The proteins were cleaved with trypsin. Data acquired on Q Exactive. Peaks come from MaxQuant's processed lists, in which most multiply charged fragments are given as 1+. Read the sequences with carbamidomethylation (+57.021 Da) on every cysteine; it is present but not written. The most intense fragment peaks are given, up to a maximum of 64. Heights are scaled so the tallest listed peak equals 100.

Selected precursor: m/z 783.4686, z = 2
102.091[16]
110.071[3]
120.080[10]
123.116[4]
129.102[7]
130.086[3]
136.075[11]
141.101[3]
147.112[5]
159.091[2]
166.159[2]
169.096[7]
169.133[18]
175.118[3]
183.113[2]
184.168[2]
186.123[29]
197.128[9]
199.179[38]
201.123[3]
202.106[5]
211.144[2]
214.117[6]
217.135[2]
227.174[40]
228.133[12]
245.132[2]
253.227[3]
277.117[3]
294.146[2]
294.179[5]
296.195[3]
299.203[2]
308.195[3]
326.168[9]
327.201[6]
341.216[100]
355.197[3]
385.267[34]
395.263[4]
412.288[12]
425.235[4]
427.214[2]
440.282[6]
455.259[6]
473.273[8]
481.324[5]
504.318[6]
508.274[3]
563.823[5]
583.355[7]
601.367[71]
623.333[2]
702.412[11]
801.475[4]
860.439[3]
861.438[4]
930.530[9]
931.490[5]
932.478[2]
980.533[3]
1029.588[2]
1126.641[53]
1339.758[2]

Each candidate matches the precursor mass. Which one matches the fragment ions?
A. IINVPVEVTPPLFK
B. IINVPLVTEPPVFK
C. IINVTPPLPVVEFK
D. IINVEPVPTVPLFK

Result: A, IINVPVEVTPPLFK. Totals of matched b and y ions: 14 for A, 9 for B, 8 for C and 10 for D.

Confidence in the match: confident
Peak annotations: 147.11 = y1 | 294.18 = y2 | 504.32 = y4 | 601.37 = y5 | 702.41 = y6 | 801.48 = y7 | 930.53 = y8 | 1029.59 = y9 | 1126.64 = y10 | 563.82 = y10++ | 1339.76 = y12 | 227.17 = b2 | 341.22 = b3 | 440.28 = b4 | 129.10 = y1-H2O | 130.09 = y1-NH3 | 199.18 = a2 | 412.29 = a4 | 169.13 = int. VP-CO | 183.11 = int. VT-H2O | 186.12 = int. NV-CO | 197.13 = int. VP | 201.12 = int. VT | 211.14 = int. PL | 214.12 = int. NV | 228.13 = int. IN | 296.20 = int. VPV | 308.20 = int. PPL | 326.17 = int. PVE | 327.20 = int. INV | 425.24 = int. VPVE | 427.21 = int. EVTP | 455.26 = int. PPLF | 623.33 = int. PVEVTP | 120.08 = imm. F